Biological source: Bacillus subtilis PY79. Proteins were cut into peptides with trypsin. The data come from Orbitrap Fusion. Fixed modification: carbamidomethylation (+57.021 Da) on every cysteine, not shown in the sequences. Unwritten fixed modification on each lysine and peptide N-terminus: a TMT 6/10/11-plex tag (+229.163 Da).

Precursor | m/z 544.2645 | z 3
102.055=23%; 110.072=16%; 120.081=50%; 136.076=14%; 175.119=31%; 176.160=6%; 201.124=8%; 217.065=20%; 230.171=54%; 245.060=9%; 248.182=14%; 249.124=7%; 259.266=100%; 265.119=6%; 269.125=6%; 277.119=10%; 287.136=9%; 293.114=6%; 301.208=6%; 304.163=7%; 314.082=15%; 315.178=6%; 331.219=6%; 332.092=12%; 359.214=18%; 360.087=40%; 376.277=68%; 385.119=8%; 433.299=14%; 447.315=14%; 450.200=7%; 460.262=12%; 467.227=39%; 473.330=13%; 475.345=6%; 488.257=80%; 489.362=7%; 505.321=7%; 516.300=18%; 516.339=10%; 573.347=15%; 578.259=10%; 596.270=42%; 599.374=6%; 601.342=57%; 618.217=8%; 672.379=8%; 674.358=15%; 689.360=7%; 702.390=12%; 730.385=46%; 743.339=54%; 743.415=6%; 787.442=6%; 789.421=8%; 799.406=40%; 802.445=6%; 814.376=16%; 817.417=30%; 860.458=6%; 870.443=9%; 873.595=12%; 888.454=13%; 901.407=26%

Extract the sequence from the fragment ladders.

Precursor m/z 544.2645 at 3+ works out to 1629.772 Da neutral mass.

y series, C-terminal residue first, counted from water plus a proton (19.018):
y1 175.119: +156.101 = R
y2 304.163: +129.044 = E
y3 467.227: +163.064 = Y
y4 596.270: +129.043 = E
y5 743.339: +147.069 = F
y6 814.376: +71.037 = A
y7 901.407: +87.031 = S
Between the last y ion and the whole peptide (MH+): 729.37 = residues left unassigned

With a proton (1.007) as the starting point, the b ladder from the N-terminus reads:
b1 359.214: +358.207 = E with the terminal +229.16
b2 488.257: +129.043 = E
b3 601.342: +113.085 = L/I
b4 730.385: +129.043 = E
b5 817.417: +87.032 = S
b6 888.454: +71.037 = A

The peptide that matches is EELESAFEYER, with a calculated mass of 1629.773 Da. The masses do not tell L from I, so that choice is not read from the ladders.

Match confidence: very high
Labelled peaks:
175.12 → y(1)
304.16 → y(2)
467.23 → y(3)
596.27 → y(4)
743.34 → y(5)
814.38 → y(6)
901.41 → y(7)
359.21 → b(1)
488.26 → b(2)
601.34 → b(3)
730.39 → b(4)
817.42 → b(5)
888.45 → b(6)
287.14 → y(2)-NH3
450.20 → y(3)-NH3
578.26 → y(4)-H2O
799.41 → b(5)-H2O
870.44 → b(6)-H2O
331.22 → a(1)
460.26 → a(2)
573.35 → a(3)
702.39 → a(4)
789.42 → a(5)
860.46 → a(6)
249.12 → int(FE-CO)
265.12 → int(EY-CO)
277.12 → int(FE)
293.11 → int(EY)
102.06 → E immonium
120.08 → F immonium
136.08 → Y immonium
230.17 → cleaved tag